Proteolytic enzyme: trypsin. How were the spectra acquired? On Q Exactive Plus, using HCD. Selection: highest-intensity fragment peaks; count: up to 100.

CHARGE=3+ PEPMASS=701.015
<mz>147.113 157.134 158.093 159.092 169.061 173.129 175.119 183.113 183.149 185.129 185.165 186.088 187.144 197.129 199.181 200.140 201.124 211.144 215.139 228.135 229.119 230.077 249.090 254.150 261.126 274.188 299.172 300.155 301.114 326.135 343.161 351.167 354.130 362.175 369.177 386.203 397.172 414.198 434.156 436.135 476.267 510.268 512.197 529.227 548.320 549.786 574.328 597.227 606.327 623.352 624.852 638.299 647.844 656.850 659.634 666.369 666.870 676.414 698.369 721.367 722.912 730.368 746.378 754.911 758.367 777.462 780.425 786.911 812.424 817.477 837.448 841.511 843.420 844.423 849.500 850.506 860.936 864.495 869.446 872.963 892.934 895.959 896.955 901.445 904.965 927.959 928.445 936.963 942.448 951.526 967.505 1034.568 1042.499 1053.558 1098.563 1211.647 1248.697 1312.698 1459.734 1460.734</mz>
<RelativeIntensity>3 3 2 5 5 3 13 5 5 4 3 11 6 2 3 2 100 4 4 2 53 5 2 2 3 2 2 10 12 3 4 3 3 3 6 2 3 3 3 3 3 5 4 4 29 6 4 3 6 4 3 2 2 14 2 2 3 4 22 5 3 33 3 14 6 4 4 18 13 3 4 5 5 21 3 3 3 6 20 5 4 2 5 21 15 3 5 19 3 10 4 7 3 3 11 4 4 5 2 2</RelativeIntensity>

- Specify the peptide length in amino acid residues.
  A total of 18 residues.

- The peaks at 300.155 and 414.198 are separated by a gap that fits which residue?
  The separation is 114.043, consistent with asparagine (N) at residue mass 114.043.

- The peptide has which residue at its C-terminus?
  R, that is, arginine.

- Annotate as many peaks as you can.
  201.124: a_2, 229.119: b_2, 730.368: y_12 2+, 548.320: y_4, 698.369: y_12-CH4SO 2+, 844.423: y_14 2+, 901.445: y_15 2+, 869.446: y_15-CH4SO 2+, 936.963: y_16 2+, 786.911: y_13 2+, 904.965: y_16-CH4SO 2+, 656.850: y_11 2+, 754.911: y_13-CH4SO 2+, 175.119: y_1, 812.424: y_14-CH4SO 2+, 301.114: int(AND), 1098.563: y_9, 186.088: int(AN), 951.526: y_8, 300.155: b_3, 1034.568: y_9-CH4SO, 864.495: y_7, 549.786: y_9 2+, 187.144: int(TL-CO), 606.327: y_10 2+, 721.367: y_12-H2O 2+, 1312.698: y_11, 928.445: y_16-NH3 2+, 230.077: int(ND), 185.129: int(LA), 574.328: y_10-CH4SO 2+, 512.197: b_5-NH3, 777.462: y_6, 529.227: b_5, 1248.697: y_11-CH4SO, 343.161: int(NDI), 215.139: int(TL), 676.414: y_5, 1211.647: y_10, 892.934: y_15-NH3 2+, 414.198: b_4, 927.959: y_16-H2O 2+, 397.172: b_4-NH3, 624.852: y_11-CH4SO 2+, 157.134: int(LA-CO), 362.175: int(IM(+15.99)T), 261.126: int(IM(+15.99)), 476.267: y_8 2+, 386.203: a_4, 197.129: int(TL-H2O), 158.093: y_1-NH3, 1460.734: y_12 isotope, 299.172: int(LAN), 647.844: y_11-H2O 2+, 249.090: int(M(+15.99)T), 1459.734: y_12

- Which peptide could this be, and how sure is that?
  DLANDIM(+15.99)TLM(+15.99)SSTKPYLR - 99%

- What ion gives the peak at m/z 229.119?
  That peak, m/z 229.119, is b_2: the first 2 residues (DL), charge 1+.

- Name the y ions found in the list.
  y1, y4, y5, y6, y7, y8, y9, y10, y11, y12, y13, y14, y15 and y16.